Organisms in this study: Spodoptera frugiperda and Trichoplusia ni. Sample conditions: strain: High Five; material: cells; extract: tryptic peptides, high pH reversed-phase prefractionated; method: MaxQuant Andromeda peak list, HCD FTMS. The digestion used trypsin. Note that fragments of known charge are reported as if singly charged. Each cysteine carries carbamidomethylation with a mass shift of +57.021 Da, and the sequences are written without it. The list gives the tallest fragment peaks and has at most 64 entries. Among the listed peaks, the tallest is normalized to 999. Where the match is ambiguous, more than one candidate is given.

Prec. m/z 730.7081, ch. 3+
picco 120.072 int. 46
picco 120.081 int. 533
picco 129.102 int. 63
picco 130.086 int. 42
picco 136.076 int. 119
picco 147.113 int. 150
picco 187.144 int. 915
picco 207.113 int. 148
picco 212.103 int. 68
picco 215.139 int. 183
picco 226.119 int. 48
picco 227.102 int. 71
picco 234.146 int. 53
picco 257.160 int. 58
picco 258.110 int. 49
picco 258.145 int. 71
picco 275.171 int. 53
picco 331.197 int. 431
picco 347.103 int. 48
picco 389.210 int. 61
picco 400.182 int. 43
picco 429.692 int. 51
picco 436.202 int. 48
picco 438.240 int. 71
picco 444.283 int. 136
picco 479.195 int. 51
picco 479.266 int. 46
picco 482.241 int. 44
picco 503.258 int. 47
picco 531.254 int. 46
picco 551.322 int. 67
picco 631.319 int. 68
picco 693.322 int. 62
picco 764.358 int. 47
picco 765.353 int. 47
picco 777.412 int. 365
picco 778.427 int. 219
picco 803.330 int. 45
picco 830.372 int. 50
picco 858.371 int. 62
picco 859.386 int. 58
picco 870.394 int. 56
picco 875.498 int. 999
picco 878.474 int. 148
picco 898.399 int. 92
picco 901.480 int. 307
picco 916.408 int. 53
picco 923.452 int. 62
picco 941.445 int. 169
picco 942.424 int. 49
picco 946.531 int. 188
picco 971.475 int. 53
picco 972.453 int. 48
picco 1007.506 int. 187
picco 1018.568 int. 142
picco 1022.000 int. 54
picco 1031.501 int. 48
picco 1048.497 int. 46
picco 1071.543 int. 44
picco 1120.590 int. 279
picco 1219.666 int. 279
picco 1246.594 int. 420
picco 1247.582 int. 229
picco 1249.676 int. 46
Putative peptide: FSQQETHIVLETPELYQK (99%)
PTMs: none | Theoretical neutral mass: 2189.1004 Da | Mass error: +0.9 ppm | Explained intensity: 32% | Bond coverage: 10 of 17 | Measured neutral mass: 2189.102 Da | Residues whose order the peaks leave open: F1-H7, P13-E14
Ions assigned: 120.08 imm. F, 129.10 y1-H2O, 130.09 y1-NH3, 136.08 imm. Y, 147.11 y1, 207.11 a2, 257.16 y2-H2O, 258.15 y2-NH3, 275.17 y2, 389.21 y6++, 429.69 b7++, 438.24 y3, 551.32 y4, 777.41 y6, 858.37 b7, 878.47 y7, 971.48 b8, 1007.51 y8, 1120.59 y9, 1219.67 y10